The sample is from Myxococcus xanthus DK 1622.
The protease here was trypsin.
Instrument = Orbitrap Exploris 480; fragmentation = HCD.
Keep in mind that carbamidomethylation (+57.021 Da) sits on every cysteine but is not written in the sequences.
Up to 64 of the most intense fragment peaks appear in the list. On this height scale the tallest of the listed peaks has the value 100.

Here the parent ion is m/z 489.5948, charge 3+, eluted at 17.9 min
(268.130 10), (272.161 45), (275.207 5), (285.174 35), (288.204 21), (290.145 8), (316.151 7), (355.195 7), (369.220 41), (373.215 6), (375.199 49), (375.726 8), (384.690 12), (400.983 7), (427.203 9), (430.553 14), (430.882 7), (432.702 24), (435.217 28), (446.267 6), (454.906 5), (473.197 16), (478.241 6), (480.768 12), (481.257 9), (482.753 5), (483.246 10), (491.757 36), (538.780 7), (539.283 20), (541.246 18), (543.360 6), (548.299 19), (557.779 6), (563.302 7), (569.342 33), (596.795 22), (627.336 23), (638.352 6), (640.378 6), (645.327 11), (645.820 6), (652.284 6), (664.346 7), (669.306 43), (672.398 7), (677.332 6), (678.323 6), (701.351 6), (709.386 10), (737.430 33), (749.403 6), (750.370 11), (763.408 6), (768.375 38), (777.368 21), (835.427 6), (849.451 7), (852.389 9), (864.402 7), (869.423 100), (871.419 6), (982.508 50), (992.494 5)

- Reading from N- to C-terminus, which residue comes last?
  R, that is, arginine.

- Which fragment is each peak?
  290.145 is y_2; 427.203 is y_3; 541.246 is y_4; 669.306 is y_5; 768.375 is y_6; 384.690 is y_6(2+); 869.423 is y_7; 435.217 is y_7(2+); 982.508 is y_8; 491.757 is y_8(2+); 548.299 is y_9(2+); 627.336 is y_11(2+); 652.284 is y_5-NH3; 750.370 is y_6-H2O; 852.389 is y_7-NH3; 482.753 is y_8-H2O(2+); 483.246 is y_8-NH3(2+); 272.161 is internal SAI

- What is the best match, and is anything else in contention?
  1. NVSAIITVQNHDR: 99%

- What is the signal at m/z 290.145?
  Identity of m/z 290.145: y_2 - the last 2 residues (DR), charge 1+.

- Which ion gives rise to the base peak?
  Identity of m/z 869.423: y_7 - the last 7 residues (TVQNHDR), charge 1+.

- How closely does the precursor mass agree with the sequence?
  We calculate m/z 489.5952, so the error is -0.8 ppm.